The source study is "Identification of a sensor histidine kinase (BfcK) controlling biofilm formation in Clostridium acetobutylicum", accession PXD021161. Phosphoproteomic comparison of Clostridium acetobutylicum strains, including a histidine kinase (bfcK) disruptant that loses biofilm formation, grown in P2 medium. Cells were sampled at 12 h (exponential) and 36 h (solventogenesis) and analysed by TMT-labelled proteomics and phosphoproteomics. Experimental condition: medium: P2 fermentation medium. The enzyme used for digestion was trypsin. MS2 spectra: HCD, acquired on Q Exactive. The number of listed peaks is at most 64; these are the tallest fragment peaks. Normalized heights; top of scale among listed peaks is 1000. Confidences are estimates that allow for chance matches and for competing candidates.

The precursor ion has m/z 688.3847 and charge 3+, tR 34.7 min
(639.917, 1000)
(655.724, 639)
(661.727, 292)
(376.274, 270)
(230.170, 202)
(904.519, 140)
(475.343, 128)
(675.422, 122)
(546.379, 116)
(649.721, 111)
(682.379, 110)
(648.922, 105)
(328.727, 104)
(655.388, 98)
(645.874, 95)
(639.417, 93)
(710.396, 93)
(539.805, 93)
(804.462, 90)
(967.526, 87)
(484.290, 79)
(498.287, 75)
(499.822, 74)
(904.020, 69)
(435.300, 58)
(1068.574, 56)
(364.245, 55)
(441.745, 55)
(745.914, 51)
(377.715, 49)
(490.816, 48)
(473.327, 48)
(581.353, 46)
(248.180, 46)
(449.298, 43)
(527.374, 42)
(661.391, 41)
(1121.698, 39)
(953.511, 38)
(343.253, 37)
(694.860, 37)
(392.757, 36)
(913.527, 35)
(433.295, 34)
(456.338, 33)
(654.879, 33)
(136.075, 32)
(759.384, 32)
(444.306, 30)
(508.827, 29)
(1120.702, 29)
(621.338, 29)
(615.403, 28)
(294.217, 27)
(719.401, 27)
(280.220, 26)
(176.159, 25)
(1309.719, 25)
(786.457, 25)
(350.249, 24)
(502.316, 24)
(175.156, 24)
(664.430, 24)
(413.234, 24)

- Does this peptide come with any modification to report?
  Affirmative: a TMT 6/10/11-plex tag on the N-terminus, a TMT 6/10/11-plex tag on K1, phosphorylation on S2 and a TMT 6/10/11-plex tag on K12.

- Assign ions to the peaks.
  {"136.075": "immonium Y", "230.170": "whole tag", "294.217": "b1^2+", "328.727": "b2-H3PO4^2+", "364.245": "b3-H3PO4^2+", "376.274": "y1", "377.715": "b2^2+", "392.757": "b4-H3PO4^2+", "413.234": "b3^2+", "441.745": "b4^2+", "449.298": "b5-H3PO4^2+", "475.343": "y2", "498.287": "b5^2+", "499.822": "b6-H3PO4^2+", "539.805": "b6-H2O^2+", "546.379": "y3", "581.353": "b7-H3PO4^2+", "621.338": "b7-H2O^2+", "645.874": "b8-H3PO4^2+", "655.724": "p-H3PO4^3+", "675.422": "y4", "682.379": "p-H2O^3+", "694.860": "b8^2+", "710.396": "b9-H3PO4^2+", "745.914": "b10-H3PO4^2+", "759.384": "b9^2+", "786.457": "y5-H2O", "804.462": "y5", "967.526": "y6", "1068.574": "y7", "1309.719": "y10"}

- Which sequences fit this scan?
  {"[+229.1629]-K[+229.1629]S[+79.9663]AGLTYEEAVK[+229.1629]": "near certain, 99%"}